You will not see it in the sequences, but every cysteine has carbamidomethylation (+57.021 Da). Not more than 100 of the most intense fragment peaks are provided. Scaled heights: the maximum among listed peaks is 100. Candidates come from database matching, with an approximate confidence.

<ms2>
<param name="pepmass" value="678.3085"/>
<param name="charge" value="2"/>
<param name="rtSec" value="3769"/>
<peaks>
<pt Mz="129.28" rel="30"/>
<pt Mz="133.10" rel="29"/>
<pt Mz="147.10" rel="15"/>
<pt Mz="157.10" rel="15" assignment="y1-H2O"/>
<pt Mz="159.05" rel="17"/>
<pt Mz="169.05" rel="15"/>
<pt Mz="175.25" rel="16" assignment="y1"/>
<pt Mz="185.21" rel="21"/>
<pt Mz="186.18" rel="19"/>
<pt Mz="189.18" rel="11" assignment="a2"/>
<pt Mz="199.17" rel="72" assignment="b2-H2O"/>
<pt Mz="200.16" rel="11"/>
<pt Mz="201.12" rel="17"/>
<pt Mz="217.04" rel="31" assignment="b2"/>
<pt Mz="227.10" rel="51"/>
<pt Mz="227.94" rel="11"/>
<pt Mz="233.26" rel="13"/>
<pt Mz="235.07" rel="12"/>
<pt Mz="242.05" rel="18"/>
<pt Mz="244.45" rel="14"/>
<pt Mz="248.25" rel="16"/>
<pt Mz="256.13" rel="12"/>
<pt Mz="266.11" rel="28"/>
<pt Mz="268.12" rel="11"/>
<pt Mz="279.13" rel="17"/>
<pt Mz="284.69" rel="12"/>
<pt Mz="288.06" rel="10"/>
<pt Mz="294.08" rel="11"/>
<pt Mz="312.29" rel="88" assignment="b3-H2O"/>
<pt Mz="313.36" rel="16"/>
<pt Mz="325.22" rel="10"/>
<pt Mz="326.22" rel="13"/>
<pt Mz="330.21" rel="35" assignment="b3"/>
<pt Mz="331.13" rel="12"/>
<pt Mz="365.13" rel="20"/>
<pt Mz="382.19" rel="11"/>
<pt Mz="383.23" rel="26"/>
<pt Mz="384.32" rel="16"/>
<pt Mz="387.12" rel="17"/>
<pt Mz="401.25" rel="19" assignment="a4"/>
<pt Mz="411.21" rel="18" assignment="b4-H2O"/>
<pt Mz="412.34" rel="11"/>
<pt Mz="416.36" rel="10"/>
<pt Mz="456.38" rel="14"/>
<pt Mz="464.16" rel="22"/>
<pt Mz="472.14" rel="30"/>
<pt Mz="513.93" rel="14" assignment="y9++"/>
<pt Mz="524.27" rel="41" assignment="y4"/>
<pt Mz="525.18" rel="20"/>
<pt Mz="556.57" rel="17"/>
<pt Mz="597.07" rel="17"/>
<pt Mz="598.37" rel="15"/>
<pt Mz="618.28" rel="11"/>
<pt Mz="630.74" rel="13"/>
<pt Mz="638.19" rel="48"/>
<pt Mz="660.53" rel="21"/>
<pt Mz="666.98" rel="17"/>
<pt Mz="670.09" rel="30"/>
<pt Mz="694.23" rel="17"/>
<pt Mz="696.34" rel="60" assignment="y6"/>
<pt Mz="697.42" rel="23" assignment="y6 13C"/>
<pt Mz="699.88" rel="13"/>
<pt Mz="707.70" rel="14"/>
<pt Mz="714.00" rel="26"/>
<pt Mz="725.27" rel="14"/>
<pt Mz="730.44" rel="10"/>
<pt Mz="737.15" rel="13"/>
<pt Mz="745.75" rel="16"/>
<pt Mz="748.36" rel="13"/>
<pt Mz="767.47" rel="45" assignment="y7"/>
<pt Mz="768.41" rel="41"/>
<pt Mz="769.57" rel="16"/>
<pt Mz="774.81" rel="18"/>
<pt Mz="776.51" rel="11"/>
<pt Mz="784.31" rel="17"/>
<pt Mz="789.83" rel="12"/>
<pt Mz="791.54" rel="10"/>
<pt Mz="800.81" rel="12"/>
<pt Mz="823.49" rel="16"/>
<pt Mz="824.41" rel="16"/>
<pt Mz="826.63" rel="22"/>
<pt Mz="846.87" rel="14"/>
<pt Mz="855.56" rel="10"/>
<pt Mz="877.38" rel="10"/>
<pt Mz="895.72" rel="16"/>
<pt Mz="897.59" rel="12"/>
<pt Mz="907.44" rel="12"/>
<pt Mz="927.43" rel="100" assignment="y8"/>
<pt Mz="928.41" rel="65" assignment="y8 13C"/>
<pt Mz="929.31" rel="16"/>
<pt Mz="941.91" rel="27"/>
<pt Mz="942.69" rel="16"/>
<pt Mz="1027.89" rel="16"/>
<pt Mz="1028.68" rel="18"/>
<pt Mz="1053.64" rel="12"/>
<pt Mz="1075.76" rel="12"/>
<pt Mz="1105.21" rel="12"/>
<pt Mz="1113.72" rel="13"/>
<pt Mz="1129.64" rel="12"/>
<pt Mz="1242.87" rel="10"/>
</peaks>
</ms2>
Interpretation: ESLVCAGDAFMR - near certain, 99%
Elemental formula: C56H90N16O19S2
Theoretical neutral mass: 1354.6010 Da
Intensity explained: 32%
Bond coverage: 7 of 11
Precursor neutral mass: 1354.602 Da
Residues the ladder does not order: E1-S2, G7-D8, A9-M11

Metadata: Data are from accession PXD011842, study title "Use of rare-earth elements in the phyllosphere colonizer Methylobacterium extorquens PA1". Species of origin: Methylorubrum extorquens PA1. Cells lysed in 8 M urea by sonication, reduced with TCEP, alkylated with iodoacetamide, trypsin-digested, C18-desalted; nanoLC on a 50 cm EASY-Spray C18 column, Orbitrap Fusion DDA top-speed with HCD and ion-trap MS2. The proteins underwent trypsin digestion. Instrument = Orbitrap Fusion; fragmentation = HCD. Fragment m/z values are accurate only to about 0.5.